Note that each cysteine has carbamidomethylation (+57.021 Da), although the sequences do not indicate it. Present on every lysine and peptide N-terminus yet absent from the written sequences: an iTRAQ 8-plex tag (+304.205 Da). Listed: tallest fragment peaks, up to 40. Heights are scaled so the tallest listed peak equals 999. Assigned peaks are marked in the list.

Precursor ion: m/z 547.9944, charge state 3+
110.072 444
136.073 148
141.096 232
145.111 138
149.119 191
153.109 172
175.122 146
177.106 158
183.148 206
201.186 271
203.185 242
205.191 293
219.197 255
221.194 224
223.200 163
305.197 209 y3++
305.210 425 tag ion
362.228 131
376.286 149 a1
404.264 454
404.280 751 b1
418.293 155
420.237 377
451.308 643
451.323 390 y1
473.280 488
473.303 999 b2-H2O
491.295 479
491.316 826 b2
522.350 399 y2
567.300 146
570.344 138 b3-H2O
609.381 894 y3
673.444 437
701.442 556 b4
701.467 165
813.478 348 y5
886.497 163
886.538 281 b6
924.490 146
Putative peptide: VSPIQGFSAK (99%)
Modifications: only the fixed ones
Intensity explained: 47%
Cleavages seen: 8 of 9
Organism: Felis catus
Neutral mass: 1640.961 Da
Stretches of unproven order: P3-I4

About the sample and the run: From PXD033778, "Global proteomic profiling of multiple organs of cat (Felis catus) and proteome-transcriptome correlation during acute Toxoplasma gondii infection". The sample originates from Felis catus. Sample details: time: 7 days post-infection. Proteins were cut into peptides with trypsin. The instrument used was TripleTOF 5600.